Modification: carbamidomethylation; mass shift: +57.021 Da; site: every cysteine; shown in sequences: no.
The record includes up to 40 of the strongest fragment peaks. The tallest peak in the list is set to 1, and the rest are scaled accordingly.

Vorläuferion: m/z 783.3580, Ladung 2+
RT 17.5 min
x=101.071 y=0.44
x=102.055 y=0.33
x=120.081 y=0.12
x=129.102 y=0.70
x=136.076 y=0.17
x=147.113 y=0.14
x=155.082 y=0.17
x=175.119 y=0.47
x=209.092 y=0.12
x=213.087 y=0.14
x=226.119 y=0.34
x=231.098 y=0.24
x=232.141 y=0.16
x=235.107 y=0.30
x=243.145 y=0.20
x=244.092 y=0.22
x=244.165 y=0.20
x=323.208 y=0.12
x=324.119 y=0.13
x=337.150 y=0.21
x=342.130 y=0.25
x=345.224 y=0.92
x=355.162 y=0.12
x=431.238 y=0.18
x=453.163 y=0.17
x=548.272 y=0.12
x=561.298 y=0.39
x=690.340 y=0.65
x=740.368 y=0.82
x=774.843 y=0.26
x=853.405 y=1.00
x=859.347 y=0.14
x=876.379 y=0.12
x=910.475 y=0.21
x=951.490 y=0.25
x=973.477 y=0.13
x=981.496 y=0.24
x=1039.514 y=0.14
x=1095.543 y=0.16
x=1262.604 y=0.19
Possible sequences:
1. (-17.03)-QETENKYETDLGR (confidence 0.99)
Modified residues: cyclisation to pyroglutamate on the N-terminus; Monoisotopic mass: 1564.7005 Da; Error: +0.6 ppm; Explained intensity: 61%; Bonds covered: 9 of 12; Organism: Homo sapiens
Identified fragments: y1 +R (175.119), y2 +G (232.141), y3 +L (345.224), y5 +TD (561.298), y6 +E (690.340), y7 +Y (853.405), y8 +K (981.496), y9 +N (1095.543), y9^2 (548.272), b3 +(-17.03)-QET (342.130), b7 (876.379), b3-H2O (324.119), b4-H2O (453.163), b7-NH3 (859.347), a2 (213.087), precursor-NH3^2 (774.843), int(ET) (231.098), int(NK) (243.145), int(EN) (244.092), immonium Q (101.071), immonium E (102.055), immonium Y (136.076)

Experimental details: The origin of the sample is Homo sapiens. Conditions of this sample: run type: fraction series; material: post-mortem brain tissue; clinical group: dementia; fraction: ERLIC fraction 13. Protein digestion was performed with trypsin. The spectra were recorded with HCD fragmentation.